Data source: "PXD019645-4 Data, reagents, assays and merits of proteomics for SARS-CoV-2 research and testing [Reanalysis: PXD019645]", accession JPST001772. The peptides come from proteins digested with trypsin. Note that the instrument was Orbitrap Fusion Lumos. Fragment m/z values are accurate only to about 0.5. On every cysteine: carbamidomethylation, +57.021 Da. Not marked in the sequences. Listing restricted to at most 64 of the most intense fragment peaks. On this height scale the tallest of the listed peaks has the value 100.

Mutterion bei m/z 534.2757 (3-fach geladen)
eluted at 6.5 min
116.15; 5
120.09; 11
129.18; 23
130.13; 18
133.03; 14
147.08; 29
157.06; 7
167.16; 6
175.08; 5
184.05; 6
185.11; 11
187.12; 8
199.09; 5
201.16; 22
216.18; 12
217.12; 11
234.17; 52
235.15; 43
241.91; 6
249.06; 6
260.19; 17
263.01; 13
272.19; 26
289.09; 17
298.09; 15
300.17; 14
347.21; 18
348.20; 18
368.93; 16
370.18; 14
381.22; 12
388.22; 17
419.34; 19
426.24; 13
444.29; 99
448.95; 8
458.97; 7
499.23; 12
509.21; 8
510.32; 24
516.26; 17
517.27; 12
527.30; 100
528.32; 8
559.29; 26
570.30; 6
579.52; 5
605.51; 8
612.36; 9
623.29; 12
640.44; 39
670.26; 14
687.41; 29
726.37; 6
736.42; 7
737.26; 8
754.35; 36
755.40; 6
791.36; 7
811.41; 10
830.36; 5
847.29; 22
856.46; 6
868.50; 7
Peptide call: QRLEINCQDPSIK
Reliability: 98%
Mods: only the fixed ones
Molecular formula: C66H113N21O23S
Cleavages seen: 9 of 12
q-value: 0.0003
Measured neutral mass: 1599.805 Da
Peak annotations:
147.08 y1+
260.19 y2+
347.21 y3+
368.93 b6-H2O++
370.18 a3+
381.22 b3-NH3+
426.24 y4-H2O+
444.29 y4+
448.95 b7-H2O++
509.21 b4-H2O+
527.30 b4+
528.32 b4+ isotope
559.29 y5+
570.30 b9-H2O++
579.52 b9++
612.36 a5+
623.29 b5-NH3+
640.44 b5+
687.41 y6+
736.42 b6-H2O+
754.35 b6+
755.40 b6+ isotope
830.36 y7-NH3+
847.29 y7+